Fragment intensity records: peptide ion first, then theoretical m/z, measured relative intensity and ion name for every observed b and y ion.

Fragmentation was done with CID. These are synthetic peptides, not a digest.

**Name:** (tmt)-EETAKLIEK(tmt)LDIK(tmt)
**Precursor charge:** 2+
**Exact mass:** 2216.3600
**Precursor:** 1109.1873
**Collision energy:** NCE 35
m/z 359.2128, RelativeIntensity 6, assignment b1
m/z 376.2757, RelativeIntensity 56, assignment y1
m/z 451.2632, RelativeIntensity 1, assignment b6^2
m/z 488.2554, RelativeIntensity 2, assignment b2
m/z 489.3598, RelativeIntensity 51, assignment y2
m/z 602.3893, RelativeIntensity 36, assignment y6^2
m/z 658.9313, RelativeIntensity 7, assignment y7^2
m/z 660.3402, RelativeIntensity 1, assignment b4
m/z 715.4733, RelativeIntensity 6, assignment y8^2
m/z 717.4708, RelativeIntensity 9, assignment y4
m/z 788.4351, RelativeIntensity 11, assignment b5
m/z 815.0394, RelativeIntensity 1, assignment y10^2
m/z 865.0110, RelativeIntensity 46, assignment b11^2
m/z 901.5192, RelativeIntensity 32, assignment b6
m/z 921.5530, RelativeIntensity 18, assignment b12^2
m/z 930.0845, RelativeIntensity 100, assignment y12^2
m/z 1014.6033, RelativeIntensity 1, assignment b7
m/z 1074.7288, RelativeIntensity 1, assignment y5
m/z 1316.8553, RelativeIntensity 20, assignment y7
m/z 1429.9395, RelativeIntensity 2, assignment y8
m/z 1500.9038, RelativeIntensity 2, assignment b9
m/z 1613.9878, RelativeIntensity 1, assignment b10
m/z 1729.0148, RelativeIntensity 53, assignment b11
m/z 1730.1191, RelativeIntensity 29, assignment y11
m/z 1842.0989, RelativeIntensity 59, assignment b12
m/z 1859.1617, RelativeIntensity 14, assignment y12
$$$$

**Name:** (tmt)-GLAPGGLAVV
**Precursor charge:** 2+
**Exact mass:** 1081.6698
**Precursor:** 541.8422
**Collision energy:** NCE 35
m/z 217.1547, RelativeIntensity 33, assignment y2
m/z 400.2757, RelativeIntensity 17, assignment b2
m/z 471.3128, RelativeIntensity 50, assignment b3
m/z 612.3715, RelativeIntensity 50, assignment y7
m/z 795.4926, RelativeIntensity 33, assignment b7
m/z 866.5297, RelativeIntensity 100, assignment b8
$$$$

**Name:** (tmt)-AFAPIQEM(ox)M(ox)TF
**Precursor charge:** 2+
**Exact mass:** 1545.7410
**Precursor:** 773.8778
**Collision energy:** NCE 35
m/z 267.1339, RelativeIntensity 2, assignment y2
m/z 301.2073, RelativeIntensity 4, assignment b1
m/z 414.1693, RelativeIntensity 3, assignment y3
m/z 448.2757, RelativeIntensity 16, assignment b2
m/z 519.3129, RelativeIntensity 100, assignment b3
m/z 561.2047, RelativeIntensity 13, assignment y4
m/z 616.3656, RelativeIntensity 3, assignment b4
m/z 690.2473, RelativeIntensity 43, assignment y5
m/z 729.4497, RelativeIntensity 62, assignment b5
m/z 818.3059, RelativeIntensity 34, assignment y6
m/z 857.5082, RelativeIntensity 27, assignment b6
m/z 931.3900, RelativeIntensity 2, assignment y7
m/z 986.5508, RelativeIntensity 16, assignment b7
m/z 1028.4427, RelativeIntensity 88, assignment y8
m/z 1099.4799, RelativeIntensity 13, assignment y9
m/z 1133.5863, RelativeIntensity 13, assignment b8
m/z 1246.5482, RelativeIntensity 4, assignment y10
m/z 1280.6217, RelativeIntensity 4, assignment b9
$$$$

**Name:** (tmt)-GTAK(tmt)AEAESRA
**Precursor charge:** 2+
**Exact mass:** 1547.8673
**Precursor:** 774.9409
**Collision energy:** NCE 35
m/z 246.1561, RelativeIntensity 1, assignment y2
m/z 287.1917, RelativeIntensity 1, assignment b1
m/z 331.6588, RelativeIntensity 4, assignment y6^2
m/z 333.1881, RelativeIntensity 42, assignment y3
m/z 388.2393, RelativeIntensity 2, assignment b2
m/z 444.2894, RelativeIntensity 1, assignment b5^2
m/z 459.2765, RelativeIntensity 7, assignment b3
m/z 462.2307, RelativeIntensity 8, assignment y4
m/z 508.8107, RelativeIntensity 9, assignment b6^2
m/z 533.2678, RelativeIntensity 37, assignment y5
m/z 544.3292, RelativeIntensity 10, assignment b7^2
m/z 545.8063, RelativeIntensity 4, assignment y8^2
m/z 581.3249, RelativeIntensity 3, assignment y9^2
m/z 608.8505, RelativeIntensity 11, assignment b8^2
m/z 631.8488, RelativeIntensity 5, assignment y10^2
m/z 652.3665, RelativeIntensity 8, assignment b9^2
m/z 662.3104, RelativeIntensity 14, assignment y6
m/z 730.4171, RelativeIntensity 100, assignment b10^2
m/z 733.3475, RelativeIntensity 14, assignment y7
m/z 816.5344, RelativeIntensity 10, assignment b4
m/z 887.5715, RelativeIntensity 10, assignment b5
m/z 1016.6141, RelativeIntensity 43, assignment b6
m/z 1087.6511, RelativeIntensity 10, assignment b7
m/z 1090.6053, RelativeIntensity 4, assignment y8
m/z 1161.6425, RelativeIntensity 2, assignment y9
m/z 1216.6937, RelativeIntensity 66, assignment b8
m/z 1303.7258, RelativeIntensity 4, assignment b9
$$$$

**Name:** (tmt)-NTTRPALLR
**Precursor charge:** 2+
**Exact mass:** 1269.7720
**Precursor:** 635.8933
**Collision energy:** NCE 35
m/z 288.2030, RelativeIntensity 6, assignment y2
m/z 344.2131, RelativeIntensity 15, assignment b1
m/z 351.7084, RelativeIntensity 4, assignment b4^2
m/z 363.2427, RelativeIntensity 4, assignment y6^2
m/z 401.2871, RelativeIntensity 9, assignment y3
m/z 413.7665, RelativeIntensity 8, assignment y7^2
m/z 435.7534, RelativeIntensity 6, assignment b6^2
m/z 445.2608, RelativeIntensity 13, assignment b2
m/z 464.2903, RelativeIntensity 8, assignment y8^2
m/z 472.3242, RelativeIntensity 2, assignment y4
m/z 492.2954, RelativeIntensity 15, assignment b7^2
m/z 546.3085, RelativeIntensity 11, assignment b3
m/z 548.8375, RelativeIntensity 42, assignment b8^2
m/z 569.3770, RelativeIntensity 87, assignment y5
m/z 702.4096, RelativeIntensity 43, assignment b4
m/z 725.4781, RelativeIntensity 8, assignment y6
m/z 799.4623, RelativeIntensity 4, assignment b5
m/z 826.5258, RelativeIntensity 8, assignment y7
m/z 870.4995, RelativeIntensity 4, assignment b6
m/z 927.5734, RelativeIntensity 8, assignment y8
m/z 983.5836, RelativeIntensity 15, assignment b7
m/z 1096.6676, RelativeIntensity 100, assignment b8
$$$$

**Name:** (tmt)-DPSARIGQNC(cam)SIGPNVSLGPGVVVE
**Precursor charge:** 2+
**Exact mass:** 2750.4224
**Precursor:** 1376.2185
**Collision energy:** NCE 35
m/z 599.3399, RelativeIntensity 11, assignment y6
m/z 600.3190, RelativeIntensity 4, assignment b4
m/z 656.3614, RelativeIntensity 13, assignment y7
m/z 756.4202, RelativeIntensity 7, assignment b5
m/z 764.8906, RelativeIntensity 1, assignment b12^2
m/z 769.4454, RelativeIntensity 4, assignment y8
m/z 793.4014, RelativeIntensity 2, assignment b13^2
m/z 841.9277, RelativeIntensity 4, assignment b14^2
m/z 856.4775, RelativeIntensity 8, assignment y9
m/z 869.5042, RelativeIntensity 3, assignment b6
m/z 898.9492, RelativeIntensity 13, assignment b15^2
m/z 926.5257, RelativeIntensity 2, assignment b7
m/z 948.4834, RelativeIntensity 11, assignment b16^2
m/z 991.9994, RelativeIntensity 14, assignment b17^2
m/z 1048.5414, RelativeIntensity 23, assignment b18^2
m/z 1054.5842, RelativeIntensity 7, assignment b8
m/z 1069.5887, RelativeIntensity 2, assignment y11
m/z 1076.5626, RelativeIntensity 27, assignment y21^2
m/z 1125.5786, RelativeIntensity 4, assignment b20^2
m/z 1154.0892, RelativeIntensity 43, assignment b21^2
m/z 1155.5972, RelativeIntensity 2, assignment y23^2
m/z 1166.6416, RelativeIntensity 7, assignment y12
m/z 1168.6272, RelativeIntensity 8, assignment b9
m/z 1203.6235, RelativeIntensity 99, assignment b22^2
m/z 1223.6631, RelativeIntensity 15, assignment y13
m/z 1253.1577, RelativeIntensity 59, assignment b23^2
m/z 1302.6919, RelativeIntensity 100, assignment b24^2
m/z 1328.6578, RelativeIntensity 3, assignment b10
m/z 1336.7471, RelativeIntensity 4, assignment y14
m/z 1415.6898, RelativeIntensity 6, assignment b11
m/z 1423.7792, RelativeIntensity 2, assignment y15
m/z 1528.7739, RelativeIntensity 42, assignment b12
m/z 1585.7954, RelativeIntensity 17, assignment b13
m/z 1697.8527, RelativeIntensity 2, assignment y17
m/z 1796.8911, RelativeIntensity 7, assignment b15
m/z 1882.9327, RelativeIntensity 1, assignment y19
m/z 1895.9595, RelativeIntensity 21, assignment b16
m/z 1982.9916, RelativeIntensity 7, assignment b17
$$$$

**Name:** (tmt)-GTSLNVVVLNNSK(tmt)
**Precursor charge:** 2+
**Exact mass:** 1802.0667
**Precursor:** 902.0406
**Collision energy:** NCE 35
m/z 287.1917, RelativeIntensity 5, assignment b1
m/z 376.2757, RelativeIntensity 43, assignment y1
m/z 388.2393, RelativeIntensity 5, assignment b2
m/z 463.3078, RelativeIntensity 16, assignment y2
m/z 475.2714, RelativeIntensity 16, assignment b3
m/z 501.8109, RelativeIntensity 5, assignment y7^2
m/z 577.3507, RelativeIntensity 16, assignment y3
m/z 588.3555, RelativeIntensity 23, assignment b4
m/z 608.3666, RelativeIntensity 2, assignment y9^2
m/z 664.9086, RelativeIntensity 5, assignment y10^2
m/z 691.3936, RelativeIntensity 48, assignment y4
m/z 702.3984, RelativeIntensity 52, assignment b5
m/z 758.9484, RelativeIntensity 2, assignment y12^2
m/z 801.4668, RelativeIntensity 100, assignment b6
m/z 804.4777, RelativeIntensity 66, assignment y5
m/z 999.6036, RelativeIntensity 48, assignment b8
m/z 1002.6145, RelativeIntensity 48, assignment y7
m/z 1101.6830, RelativeIntensity 11, assignment y8
m/z 1112.6876, RelativeIntensity 20, assignment b9
m/z 1215.7258, RelativeIntensity 27, assignment y9
m/z 1226.7306, RelativeIntensity 9, assignment b10
m/z 1328.8099, RelativeIntensity 11, assignment y10
m/z 1340.7736, RelativeIntensity 7, assignment b11
m/z 1415.8419, RelativeIntensity 2, assignment y11
m/z 1427.8055, RelativeIntensity 18, assignment b12
m/z 1516.8896, RelativeIntensity 7, assignment y12
$$$$

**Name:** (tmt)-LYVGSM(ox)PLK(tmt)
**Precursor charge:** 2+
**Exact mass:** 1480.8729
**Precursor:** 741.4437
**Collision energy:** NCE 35
m/z 343.2543, RelativeIntensity 44, assignment b1
m/z 367.2276, RelativeIntensity 1, assignment y4^2
m/z 376.2757, RelativeIntensity 75, assignment y1
m/z 488.7886, RelativeIntensity 4, assignment y7^2
m/z 489.3598, RelativeIntensity 15, assignment y2
m/z 506.3176, RelativeIntensity 67, assignment b2
m/z 570.3203, RelativeIntensity 8, assignment y8^2
m/z 586.4125, RelativeIntensity 100, assignment y3
m/z 605.3860, RelativeIntensity 86, assignment b3
m/z 662.4075, RelativeIntensity 60, assignment b4
m/z 749.4395, RelativeIntensity 17, assignment b5
m/z 820.4800, RelativeIntensity 12, assignment y5
m/z 877.5015, RelativeIntensity 55, assignment y6
m/z 896.4749, RelativeIntensity 50, assignment b6
m/z 976.5699, RelativeIntensity 39, assignment y7
m/z 993.5276, RelativeIntensity 10, assignment b7
m/z 1106.6117, RelativeIntensity 31, assignment b8
m/z 1139.6332, RelativeIntensity 36, assignment y8
$$$$